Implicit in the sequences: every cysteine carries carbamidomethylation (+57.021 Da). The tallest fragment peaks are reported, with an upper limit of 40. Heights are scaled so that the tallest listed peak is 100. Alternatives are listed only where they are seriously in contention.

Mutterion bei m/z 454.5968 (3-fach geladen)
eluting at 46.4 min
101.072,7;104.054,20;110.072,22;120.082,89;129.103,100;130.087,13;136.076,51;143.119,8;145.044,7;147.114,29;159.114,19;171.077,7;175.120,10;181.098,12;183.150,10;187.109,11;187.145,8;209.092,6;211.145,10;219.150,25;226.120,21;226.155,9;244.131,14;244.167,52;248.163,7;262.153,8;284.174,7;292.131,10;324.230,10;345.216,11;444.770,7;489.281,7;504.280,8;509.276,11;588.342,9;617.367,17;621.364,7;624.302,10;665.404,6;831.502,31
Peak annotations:
mz,ion
129.103,y1-H2O
244.167,y2
136.076,Y immonium
831.502,y7
147.114,y1
159.114,a2
130.087,y1-NH3
345.216,y3
187.109,b2
324.230,internal-PIL
588.342,y10(2+)
226.155,y2-H2O
621.364,y5
Candidate: VSTDKPILYTPK
Confidence: very high, 99%
Modified residues: none | Chemical formula: C63H104N14O19 | Theoretical neutral mass: 1360.7602 Da | Precursor error: +6.1 ppm | Intensity explained: 48% | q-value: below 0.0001 | Source protein: Pyrimidine-specific carbamoyl phosphate synthase-aspartate carbamoyl transferase (URA2, A0A1D8PTD1) | Taxon: Candida albicans | Stretches of unproven order: V1-S2, T3-K5, P6-I7, L8-Y9

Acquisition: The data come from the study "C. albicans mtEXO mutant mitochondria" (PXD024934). Sample source (organism): Candida albicans. Sample conditions: material: isolated mitochondria; extract: FASP trypsin digest. Digestion enzyme: trypsin. Fragmentation: HCD; instrument: LTQ Orbitrap Elite.